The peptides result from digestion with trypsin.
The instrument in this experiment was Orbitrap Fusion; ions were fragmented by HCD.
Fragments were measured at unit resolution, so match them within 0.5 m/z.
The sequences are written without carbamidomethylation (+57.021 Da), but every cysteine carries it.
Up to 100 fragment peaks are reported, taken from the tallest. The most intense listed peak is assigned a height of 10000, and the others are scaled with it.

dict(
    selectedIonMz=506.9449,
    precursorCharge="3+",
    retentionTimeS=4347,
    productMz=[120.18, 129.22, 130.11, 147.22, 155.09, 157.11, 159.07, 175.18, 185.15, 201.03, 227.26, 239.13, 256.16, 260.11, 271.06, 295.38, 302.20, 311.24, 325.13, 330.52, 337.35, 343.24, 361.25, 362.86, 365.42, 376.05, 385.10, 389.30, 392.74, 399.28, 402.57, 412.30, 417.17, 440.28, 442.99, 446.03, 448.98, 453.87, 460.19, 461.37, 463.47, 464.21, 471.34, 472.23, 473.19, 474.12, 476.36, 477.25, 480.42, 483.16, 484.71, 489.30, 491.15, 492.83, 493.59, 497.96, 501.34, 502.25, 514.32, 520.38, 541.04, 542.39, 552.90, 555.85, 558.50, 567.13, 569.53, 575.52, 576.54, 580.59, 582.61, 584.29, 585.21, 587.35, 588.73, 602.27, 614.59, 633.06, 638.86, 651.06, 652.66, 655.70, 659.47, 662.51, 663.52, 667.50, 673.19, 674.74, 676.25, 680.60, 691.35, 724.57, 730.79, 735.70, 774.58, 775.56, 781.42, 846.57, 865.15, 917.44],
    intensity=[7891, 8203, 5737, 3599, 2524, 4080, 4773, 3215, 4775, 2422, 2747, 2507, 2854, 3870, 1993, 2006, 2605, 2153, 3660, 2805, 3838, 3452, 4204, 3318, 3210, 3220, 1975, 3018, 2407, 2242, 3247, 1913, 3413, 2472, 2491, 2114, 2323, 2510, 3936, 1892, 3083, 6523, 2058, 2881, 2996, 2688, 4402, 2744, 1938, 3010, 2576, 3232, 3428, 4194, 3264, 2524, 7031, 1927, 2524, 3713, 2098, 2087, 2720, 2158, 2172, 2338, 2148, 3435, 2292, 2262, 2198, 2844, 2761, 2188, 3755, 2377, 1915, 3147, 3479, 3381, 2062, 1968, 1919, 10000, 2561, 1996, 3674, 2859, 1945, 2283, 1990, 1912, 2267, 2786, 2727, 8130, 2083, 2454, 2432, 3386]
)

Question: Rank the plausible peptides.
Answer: {"IASAMQAALSDVTLK": 0.99}

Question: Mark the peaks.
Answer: 662.51 y6 | 775.56 y7 | 501.34 parent-H2O(3+) | 185.15 b2 | 361.25 y3 | 157.11 a2 | 460.19 y4 | 260.11 y2 | 337.35 b7(2+) | 588.73 y11(2+) | 147.22 y1 | 343.24 b4 | 575.52 y5 | 917.44 y9 | 584.29 b6-H2O | 663.52 y6 13C | 846.57 y8 | 602.27 b6

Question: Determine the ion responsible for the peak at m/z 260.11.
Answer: The ion observed at m/z 260.11 is y2. It represents the last 2 residues (LK), charge 1+.

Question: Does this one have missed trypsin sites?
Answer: No site was missed.